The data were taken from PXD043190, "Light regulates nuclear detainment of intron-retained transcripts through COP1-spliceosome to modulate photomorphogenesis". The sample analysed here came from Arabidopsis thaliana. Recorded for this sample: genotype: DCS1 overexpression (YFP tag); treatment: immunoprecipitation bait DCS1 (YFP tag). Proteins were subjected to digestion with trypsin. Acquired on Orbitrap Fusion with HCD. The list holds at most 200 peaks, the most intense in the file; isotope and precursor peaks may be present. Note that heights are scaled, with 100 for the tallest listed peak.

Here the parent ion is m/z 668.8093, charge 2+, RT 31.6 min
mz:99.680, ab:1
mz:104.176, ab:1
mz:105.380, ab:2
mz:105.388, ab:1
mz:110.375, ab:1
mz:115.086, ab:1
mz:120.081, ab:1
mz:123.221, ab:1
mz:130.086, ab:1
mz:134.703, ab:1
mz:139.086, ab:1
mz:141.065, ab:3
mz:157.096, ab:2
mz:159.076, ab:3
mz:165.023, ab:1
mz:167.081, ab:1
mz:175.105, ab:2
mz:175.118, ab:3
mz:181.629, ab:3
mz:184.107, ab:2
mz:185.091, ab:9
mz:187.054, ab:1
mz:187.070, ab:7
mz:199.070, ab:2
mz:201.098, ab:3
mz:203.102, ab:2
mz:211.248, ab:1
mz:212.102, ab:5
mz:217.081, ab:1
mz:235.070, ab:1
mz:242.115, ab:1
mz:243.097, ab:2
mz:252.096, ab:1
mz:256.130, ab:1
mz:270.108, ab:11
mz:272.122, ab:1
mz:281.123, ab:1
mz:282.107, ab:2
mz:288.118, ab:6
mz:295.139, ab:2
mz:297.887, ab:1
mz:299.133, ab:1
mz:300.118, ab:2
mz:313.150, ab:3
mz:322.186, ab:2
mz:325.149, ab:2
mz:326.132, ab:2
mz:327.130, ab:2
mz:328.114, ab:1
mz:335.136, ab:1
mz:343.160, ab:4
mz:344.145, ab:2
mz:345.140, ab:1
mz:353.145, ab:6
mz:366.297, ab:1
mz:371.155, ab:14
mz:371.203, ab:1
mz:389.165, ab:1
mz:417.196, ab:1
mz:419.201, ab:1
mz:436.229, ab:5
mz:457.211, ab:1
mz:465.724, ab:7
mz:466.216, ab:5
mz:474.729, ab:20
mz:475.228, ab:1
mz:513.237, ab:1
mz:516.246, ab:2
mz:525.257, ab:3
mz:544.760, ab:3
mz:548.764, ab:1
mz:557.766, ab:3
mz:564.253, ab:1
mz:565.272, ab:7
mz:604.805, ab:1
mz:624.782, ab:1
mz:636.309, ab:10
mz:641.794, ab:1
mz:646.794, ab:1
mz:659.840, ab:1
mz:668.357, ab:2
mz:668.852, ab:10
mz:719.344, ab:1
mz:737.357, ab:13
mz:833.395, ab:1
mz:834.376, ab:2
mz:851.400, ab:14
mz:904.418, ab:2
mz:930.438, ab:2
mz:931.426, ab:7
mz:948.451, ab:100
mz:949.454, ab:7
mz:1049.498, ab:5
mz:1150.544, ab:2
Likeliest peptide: ADTTPNTAENFR (0.99)
Mods: none
Elemental formula: C55H85N17O22
Precursor error: -1.1 ppm
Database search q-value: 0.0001
Precursor neutral mass: 1335.604 Da
Peptide ends: one end was not made by the enzyme
Residues whose order the peaks leave open: A1-D2
Matched peaks: [(175.118, "y1"), (322.186, "y2"), (436.229, "y3"), (565.272, "y4"), (636.309, "y5"), (737.357, "y6"), (851.400, "y7"), (948.451, "y8"), (474.729, "y8²⁺"), (1049.498, "y9"), (525.257, "y9²⁺"), (1150.544, "y10"), (187.070, "b2"), (288.118, "b3"), (389.165, "b4"), (419.201, "y3-NH3"), (719.344, "y6-H2O"), (833.395, "y7-H2O"), (834.376, "y7-NH3"), (417.196, "y7-H2O²⁺"), (930.438, "y8-H2O"), (931.426, "y8-NH3"), (465.724, "y8-H2O²⁺"), (466.216, "y8-NH3²⁺"), (516.246, "y9-H2O²⁺"), (624.782, "y11-NH3²⁺"), (270.108, "b3-H2O"), (371.155, "b4-H2O"), (159.076, "a2"), (184.107, "int PN-CO"), (185.091, "int TT-H2O"), (199.070, "int DT-H2O"), (203.102, "int TT"), (212.102, "int PN"), (217.081, "int DT"), (295.139, "int TPN-H2O"), (313.150, "int TPN"), (120.081, "F immonium"), (475.228, "y8²⁺ 13C"), (949.454, "y8 13C")]